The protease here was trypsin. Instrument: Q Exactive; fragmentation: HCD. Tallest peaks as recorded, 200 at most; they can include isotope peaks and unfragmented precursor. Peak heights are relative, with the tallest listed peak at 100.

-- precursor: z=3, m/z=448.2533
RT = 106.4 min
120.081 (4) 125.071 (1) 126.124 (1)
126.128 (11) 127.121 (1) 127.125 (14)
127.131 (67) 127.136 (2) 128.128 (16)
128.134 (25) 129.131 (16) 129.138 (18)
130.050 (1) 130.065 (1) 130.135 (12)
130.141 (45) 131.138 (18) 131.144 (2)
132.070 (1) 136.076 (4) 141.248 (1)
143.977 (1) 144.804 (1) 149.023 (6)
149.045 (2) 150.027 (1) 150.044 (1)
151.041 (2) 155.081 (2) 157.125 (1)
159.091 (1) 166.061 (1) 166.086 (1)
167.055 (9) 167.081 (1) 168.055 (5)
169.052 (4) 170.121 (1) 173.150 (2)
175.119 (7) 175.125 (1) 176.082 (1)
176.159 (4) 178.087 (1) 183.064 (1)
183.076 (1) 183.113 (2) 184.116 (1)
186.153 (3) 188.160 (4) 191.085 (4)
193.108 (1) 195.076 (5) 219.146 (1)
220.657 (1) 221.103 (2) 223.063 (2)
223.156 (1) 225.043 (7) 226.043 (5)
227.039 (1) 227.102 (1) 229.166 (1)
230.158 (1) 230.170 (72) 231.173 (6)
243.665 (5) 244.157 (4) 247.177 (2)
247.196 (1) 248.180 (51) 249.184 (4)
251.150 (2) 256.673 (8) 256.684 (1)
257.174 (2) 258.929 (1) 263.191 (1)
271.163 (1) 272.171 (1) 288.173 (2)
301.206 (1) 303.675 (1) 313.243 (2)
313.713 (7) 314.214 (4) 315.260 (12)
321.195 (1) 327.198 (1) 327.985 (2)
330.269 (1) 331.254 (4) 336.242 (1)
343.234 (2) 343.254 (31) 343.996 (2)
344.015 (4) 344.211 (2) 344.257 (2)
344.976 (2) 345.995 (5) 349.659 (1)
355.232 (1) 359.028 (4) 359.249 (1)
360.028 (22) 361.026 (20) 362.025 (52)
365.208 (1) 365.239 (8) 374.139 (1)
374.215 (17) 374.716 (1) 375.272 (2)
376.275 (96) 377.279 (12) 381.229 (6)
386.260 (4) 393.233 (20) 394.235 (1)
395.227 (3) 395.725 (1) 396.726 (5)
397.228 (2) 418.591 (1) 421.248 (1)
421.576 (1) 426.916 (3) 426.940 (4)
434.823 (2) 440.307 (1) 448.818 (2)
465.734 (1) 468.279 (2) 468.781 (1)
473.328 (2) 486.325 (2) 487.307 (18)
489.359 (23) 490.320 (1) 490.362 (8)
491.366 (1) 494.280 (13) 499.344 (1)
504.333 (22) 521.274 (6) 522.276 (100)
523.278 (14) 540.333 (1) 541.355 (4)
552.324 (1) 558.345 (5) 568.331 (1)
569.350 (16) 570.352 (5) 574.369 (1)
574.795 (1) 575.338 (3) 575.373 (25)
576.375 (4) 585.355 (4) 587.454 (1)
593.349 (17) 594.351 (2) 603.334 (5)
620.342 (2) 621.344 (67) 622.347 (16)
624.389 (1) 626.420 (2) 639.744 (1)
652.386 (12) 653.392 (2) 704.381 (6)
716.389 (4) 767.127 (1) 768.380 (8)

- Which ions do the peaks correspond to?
  376.275 [y1 +K[+229.1629]]; 504.333 [y2 +Q]; 575.373 [y3 +A]; 393.233 [b1 +[+229.1629]-Y]; 522.276 [b2 +E]; 621.344 [b3 +V]; 768.380 [b4 +M[+15.9949]]; 359.249 [y1-17]; 486.325 [y2-18]; 487.307 [y2-17]; 244.157 [y2-17^2]; 558.345 [y3-17]; 603.334 [b3-18]; 704.381 [b4-64]; 365.239 [a1]; 494.280 [a2]; 593.349 [a3]; 136.076 [immonium Y]; 230.170 [intact tag]; 126.124 [reporter ion]; 126.128 [reporter ion]; 127.121 [reporter ion]; 127.125 [reporter ion]; 127.131 [reporter ion]; 127.136 [reporter ion]; 128.128 [reporter ion]; 128.134 [reporter ion]; 129.131 [reporter ion]; 129.138 [reporter ion]; 130.135 [reporter ion]; 130.141 [reporter ion]; 131.138 [reporter ion]; 131.144 [reporter ion]; 231.173 [intact tag 13C]; 377.279 [y1 13C]; 394.235 [b1 13C]; 523.278 [b2 13C]; 576.375 [y3 13C]; 594.351 [a3 13C]; 622.347 [b3 13C]

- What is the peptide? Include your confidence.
  1. [+229.1629]-YEVM[+15.9949]AQK[+229.1629] (confidence 99%)

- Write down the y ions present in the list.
  y1, y2 and y3.

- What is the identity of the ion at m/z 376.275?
  m/z 376.275 is assigned as y1, that is, the last residue (K), charge 1+.

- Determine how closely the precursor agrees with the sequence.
  With a calculated m/z of 448.2529, the error comes to +0.9 ppm.